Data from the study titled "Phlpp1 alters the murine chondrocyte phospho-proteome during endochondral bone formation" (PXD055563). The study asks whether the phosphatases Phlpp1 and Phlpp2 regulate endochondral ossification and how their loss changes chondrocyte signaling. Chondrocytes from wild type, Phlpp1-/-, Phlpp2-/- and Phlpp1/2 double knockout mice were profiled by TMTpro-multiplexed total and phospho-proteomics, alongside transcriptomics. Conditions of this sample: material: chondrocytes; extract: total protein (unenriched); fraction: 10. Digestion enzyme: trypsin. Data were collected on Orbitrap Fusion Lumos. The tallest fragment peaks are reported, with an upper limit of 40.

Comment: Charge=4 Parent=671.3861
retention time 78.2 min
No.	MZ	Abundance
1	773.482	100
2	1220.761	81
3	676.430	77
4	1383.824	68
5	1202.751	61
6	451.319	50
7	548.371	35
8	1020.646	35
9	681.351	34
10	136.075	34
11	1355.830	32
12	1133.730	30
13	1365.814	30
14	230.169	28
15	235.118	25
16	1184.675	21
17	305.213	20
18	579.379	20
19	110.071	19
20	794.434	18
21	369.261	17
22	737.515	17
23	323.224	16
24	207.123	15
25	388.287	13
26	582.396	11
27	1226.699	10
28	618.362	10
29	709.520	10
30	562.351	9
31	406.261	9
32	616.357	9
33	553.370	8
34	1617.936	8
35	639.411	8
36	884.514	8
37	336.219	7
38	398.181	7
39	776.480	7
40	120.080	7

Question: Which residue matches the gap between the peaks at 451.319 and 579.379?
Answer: Gap: 128.060 | Match: glutamine (Q) | Residue mass: 128.059

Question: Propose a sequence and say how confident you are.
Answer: {"(tmtpro)-K(tmtpro)PWLSYPHYEPPQK(tmtpro)": "99%"}

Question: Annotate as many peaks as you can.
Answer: {"451.319": "y1", "579.379": "y2", "676.430": "y3", "773.482": "y4", "737.515": "b1", "369.261": "b1^2+", "1020.646": "b3", "1133.730": "b4", "1220.761": "b5", "1383.824": "b6", "1617.936": "b8", "562.351": "y2-NH3", "884.514": "y5-H2O", "1202.751": "b5-H2O", "1365.814": "b6-H2O", "709.520": "a1", "1355.830": "a6", "207.123": "PH-CO internal", "235.118": "PH internal", "398.181": "YPH internal", "110.071": "H immonium", "136.075": "Y immonium", "305.213": "tag ion"}

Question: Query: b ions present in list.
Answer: b1, b3, b4, b5, b6 and b8.

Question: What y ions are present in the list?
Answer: y1, y2, y3 and y4.

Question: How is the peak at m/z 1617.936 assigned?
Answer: mz=1617.936; ion=b8; description=the first 8 residues (KPWLSYPH), charge 1+

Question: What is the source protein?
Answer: Prenylcysteine oxidase 1 (Pcyox1, Q9CQF9), residues 431 to 444.